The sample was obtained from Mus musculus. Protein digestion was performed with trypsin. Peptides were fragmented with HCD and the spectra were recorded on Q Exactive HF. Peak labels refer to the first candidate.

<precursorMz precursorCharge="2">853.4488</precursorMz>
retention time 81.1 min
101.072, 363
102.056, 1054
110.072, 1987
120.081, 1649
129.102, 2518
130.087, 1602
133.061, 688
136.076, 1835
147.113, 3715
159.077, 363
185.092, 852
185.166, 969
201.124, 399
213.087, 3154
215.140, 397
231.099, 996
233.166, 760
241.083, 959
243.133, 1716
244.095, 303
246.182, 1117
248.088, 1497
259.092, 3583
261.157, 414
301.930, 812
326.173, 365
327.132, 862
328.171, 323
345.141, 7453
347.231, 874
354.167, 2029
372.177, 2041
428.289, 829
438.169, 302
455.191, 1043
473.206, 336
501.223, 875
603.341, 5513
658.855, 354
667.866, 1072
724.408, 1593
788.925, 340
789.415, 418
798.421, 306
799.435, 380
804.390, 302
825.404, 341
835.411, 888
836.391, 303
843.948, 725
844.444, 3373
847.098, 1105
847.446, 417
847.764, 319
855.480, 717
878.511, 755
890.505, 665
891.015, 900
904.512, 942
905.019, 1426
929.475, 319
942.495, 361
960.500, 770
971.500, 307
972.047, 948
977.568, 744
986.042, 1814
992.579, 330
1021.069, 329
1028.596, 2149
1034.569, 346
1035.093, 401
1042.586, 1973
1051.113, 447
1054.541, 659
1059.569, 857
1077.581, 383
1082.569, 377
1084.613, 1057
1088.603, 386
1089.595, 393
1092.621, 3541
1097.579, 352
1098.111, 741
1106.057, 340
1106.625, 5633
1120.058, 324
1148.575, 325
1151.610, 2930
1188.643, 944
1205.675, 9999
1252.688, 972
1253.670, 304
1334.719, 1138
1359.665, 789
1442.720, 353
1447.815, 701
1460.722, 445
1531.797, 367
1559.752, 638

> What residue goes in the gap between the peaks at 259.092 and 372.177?
The gap is 113.085, which matches leucine or isoleucine (L/I), residue mass 113.084.

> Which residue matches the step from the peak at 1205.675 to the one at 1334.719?
Here the gap is 129.044, a match for glutamate (E) with its residue mass of 129.043.

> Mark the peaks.
147.113 is y1+, 246.182 is y2+, 347.231 is y3+, 878.511 is y7+, 977.568 is y8+, 1205.675 is y10+, 603.341 is y10++, 1334.719 is y11+, 667.866 is y11++, 1447.815 is y12+, 724.408 is y12++, 788.925 is y13++, 259.092 is b2+, 372.177 is b3+, 501.223 is b4+, 1359.665 is b11+, 1460.722 is b12+, 129.102 is y1-H2O+, 130.087 is y1-NH3+, 428.289 is y4-H2O+, 1188.643 is y10-NH3+, 658.855 is y11-H2O++, 241.083 is b2-H2O+, 354.167 is b3-H2O+, 1442.720 is b12-H2O+, 102.056 is a1+, 231.099 is a2+, 844.444 is parent-H2O++, 201.124 is VT internal, 215.140 is EL-CO internal, 243.133 is EL internal, 328.171 is PMV internal, 120.081 is immonium F

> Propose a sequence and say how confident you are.
1) EELEPMVFREVTVK (99%)

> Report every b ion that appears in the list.
b2, b3, b4, b11 and b12.

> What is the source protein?
Prolyl endopeptidase (Prep, Q9QUR6), residues 415 to 428.

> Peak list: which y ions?
y1, y2, y3, y7, y8, y10, y11, y12 and y13.

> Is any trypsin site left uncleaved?
Total missed: 1 (after R9).